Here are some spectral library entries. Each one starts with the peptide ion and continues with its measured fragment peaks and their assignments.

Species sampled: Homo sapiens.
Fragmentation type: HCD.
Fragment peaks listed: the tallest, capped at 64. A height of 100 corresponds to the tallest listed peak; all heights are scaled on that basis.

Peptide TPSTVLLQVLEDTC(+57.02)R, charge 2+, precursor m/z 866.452
120.08,23 129.10,22 130.09,5 136.08,18 147.11,10 169.13,8
171.11,10[a2+] 175.12,9[y1+] 181.10,6[b2-H2O+] 183.15,8 187.14,5 197.13,8
199.11,22[b2+] 199.18,7 201.09,5 213.09,6 215.14,6[LE-CO internal] 226.15,10
228.13,8[QV internal] 230.08,9 243.13,5[LE internal] 250.12,5 254.15,8 268.13,9[b3-H2O+]
286.14,10[b3+] 298.17,6 313.19,5 351.17,7 369.18,30[b4-H2O+] 385.21,5[PSTV internal]
387.18,8[b4+] 436.20,11[y3+] 458.26,16[a5+] 468.24,19[b5-H2O+] 479.70,5 486.26,20[b5+]
563.32,6 571.34,7 573.32,6 581.34,7[b6-H2O+] 584.31,5 599.34,19[b6+]
680.27,26[y5+] 694.41,6[b7-H2O+] 702.36,26 702.85,7 773.41,7 783.40,6
793.35,40[y6+] 815.93,8[y14++] 855.41,6 872.47,9 879.46,9 892.42,56[y7+]
1002.49,9 1003.47,21 1020.48,71[y8+] 1133.56,100[y9+] 1246.64,92[y10+] 1345.72,28[y11+]
1403.72,21 1447.77,9 1533.78,21[y13+] 1553.68,7
P(correct): 99%

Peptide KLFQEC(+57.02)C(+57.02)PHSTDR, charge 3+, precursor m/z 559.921
120.08,28[immonium F] 127.09,6 129.10,100 130.09,10 133.04,10[immonium C(cam)] 136.08,10
147.11,19 165.10,8 166.06,7 175.12,40[y1+] 197.16,12 199.18,6
225.16,6[b2-NH3+] 233.16,8 242.19,10[b2+] 249.10,6 251.15,9 258.14,6
272.11,7 276.13,12 315.20,12 333.19,7 356.67,6[y6++] 391.19,8[y3+]
460.26,8 478.22,33[y4+] 504.73,13 505.27,7 505.61,11 530.60,6
530.93,7 538.30,11 544.61,10 550.79,7 551.28,7 552.32,6
554.24,9[prec-NH3+++] 554.58,7 558.29,9 572.22,6[y9-H2O++] 581.22,8[y9++] 590.31,6
615.28,10[y5+] 627.74,6 636.25,11[y10-H2O++] 636.74,19[y10-NH3++] 661.33,8 712.33,42[y6+]
718.78,19[y11++] 748.37,6 757.42,6 758.42,7 775.33,7[y12++] 806.40,7
816.41,17 816.91,19 844.45,7 859.45,6 871.37,10 872.36,11[y7+]
877.41,13 990.49,7 1032.40,16[y8+] 1161.44,19[y9+]
P(correct): 99%

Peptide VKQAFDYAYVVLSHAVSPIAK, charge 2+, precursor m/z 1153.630
120.08,11[immonium F] 129.10,9[y1-H2O+] 130.09,5[y1-NH3+] 136.08,13[immonium Y] 147.11,8[y1+] 175.12,5
183.15,3 200.14,3[y2-H2O+] 211.14,5[b2-NH3+] 218.15,21[y2+] 226.18,31 244.19,7
263.10,7[FD internal] 282.18,3[PIA internal] 330.14,7 399.17,7 417.18,5 428.29,24[y4+]
445.11,3 445.17,72 508.29,3 515.32,29[y5+] 561.34,5[y11++] 580.24,25
595.32,2 607.36,6 608.23,66 610.87,7[y12++] 614.39,11[y6+] 661.26,5
679.27,100 685.42,17[y7+] 692.40,14[y13++] 694.38,7 706.42,5 727.92,5[y14++]
728.42,5[y14++ M+1] 743.40,2 809.45,8[y15++] 822.48,14[y8+] 823.48,6 842.33,35
909.52,34[y9+] 940.53,4 941.40,21 956.52,4 975.55,3 1022.60,41[y10+]
1023.03,5 1031.54,53[y19-NH3++] 1040.47,8 1121.67,50[y11+] 1160.15,5 1220.74,32[y12+]
1222.72,3 1237.66,3 1359.64,3 1383.79,29[y13+] 1448.68,8 1454.83,15[y14+]
1547.76,10 1616.78,6 1634.78,7 1844.91,3
P(correct): 99%

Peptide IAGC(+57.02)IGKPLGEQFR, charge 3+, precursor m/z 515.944
110.07,11 116.07,2 120.08,7[immonium F] 129.10,25 130.09,2 133.04,3[immonium C(cam)]
136.08,13 143.12,2 144.21,1 147.11,3 153.95,1 157.13,33[a2+]
157.14,2 159.09,2 175.12,7[y1+] 183.15,2[PL-CO internal] 185.13,21[b2+] 186.12,20[GK internal]
199.18,2 201.03,2 211.14,2[PL internal] 218.06,18[GC(+57.02) internal] 221.09,8 223.16,2
235.12,2 240.13,4 242.15,3[b3+] 246.13,6[C(+57.02)I-CO internal] 251.15,2 261.10,3
273.16,2 274.12,2[C(+57.02)I internal] 275.08,2 289.10,20[AGC(+57.02) internal] 299.21,4[IGK internal] 311.17,9
331.14,3[GC(+57.02)I internal] 356.20,2 374.19,3 388.16,2[GC(+57.02)IG internal] 423.73,11[y7++] 450.24,4[y3+]
480.29,9 487.78,4[y8++] 551.33,11 557.34,2 564.30,2 572.83,8[y10++]
636.31,13[y5+] 653.35,6 681.35,31[y12++] 698.40,14 716.87,39[y13++] 722.38,2
736.35,2 749.39,7[y6+] 846.45,100[y7+] 847.70,2 848.44,14 868.50,4
974.53,7[y8+] 1031.57,24[y9+] 1144.66,7[y10+]
P(correct): 99%